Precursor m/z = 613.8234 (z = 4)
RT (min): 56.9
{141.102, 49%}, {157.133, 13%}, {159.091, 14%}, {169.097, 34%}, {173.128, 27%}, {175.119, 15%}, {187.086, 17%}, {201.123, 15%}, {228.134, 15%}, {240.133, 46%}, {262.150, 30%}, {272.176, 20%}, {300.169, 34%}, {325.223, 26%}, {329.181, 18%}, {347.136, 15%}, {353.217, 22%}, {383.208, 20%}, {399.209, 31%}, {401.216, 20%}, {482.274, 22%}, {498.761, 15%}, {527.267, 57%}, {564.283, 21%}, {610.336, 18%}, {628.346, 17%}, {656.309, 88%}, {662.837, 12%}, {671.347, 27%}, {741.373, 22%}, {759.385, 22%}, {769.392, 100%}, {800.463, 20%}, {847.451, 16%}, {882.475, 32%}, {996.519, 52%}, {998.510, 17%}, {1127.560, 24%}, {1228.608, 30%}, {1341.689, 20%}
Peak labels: {"y1 +R": 175.119, "y2 +S": 262.150, "y3 +H": 399.209, "y4 +Q": 527.267, "y5 +E": 656.309, "y6 +L": 769.392, "y7 +L": 882.475, "y8 +N": 996.519, "y8++": 498.761, "y9 +M": 1127.560, "y9++": 564.283, "y10 +T": 1228.608, "y11 +L": 1341.689, "y11++": 671.347, "y15++": 847.451, "b2 +LW": 300.169, "b3 +T": 401.216, "b5 +VQ": 628.346, "b6 +M": 759.385, "b9 +PAA": 998.510, "y11-NH3++": 662.837, "b3-H2O": 383.208, "b4-H2O": 482.274, "b5-H2O": 610.336, "b6-H2O": 741.373, "a2": 272.176, "PA-CO internal": 141.102, "PA internal": 169.097, "TV-CO internal": 173.128, "TV internal": 201.123, "VQ internal": 228.134, "PAA internal": 240.133, "TVQ internal": 329.181, "TMN internal": 347.136, "PAAI internal": 353.217, "imm. W": 159.091}
Match: LWTVQMPAAILTMNLLEQHSR
Match confidence: near certain
Next best: nothing close
Modified residues: none; Share of listed intensity explained: 93%; Source protein: BBSome complex member BBS1 (BBS1, Q8NFJ9); Taxon: Homo sapiens; Neutral mass: 2451.264 Da; Order not fixed by the main ion series: L1-W2, V4-Q5, P7-A9

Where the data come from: The sample was sourced from Homo sapiens. Protease used: trypsin. Acquired with HCD fragmentation.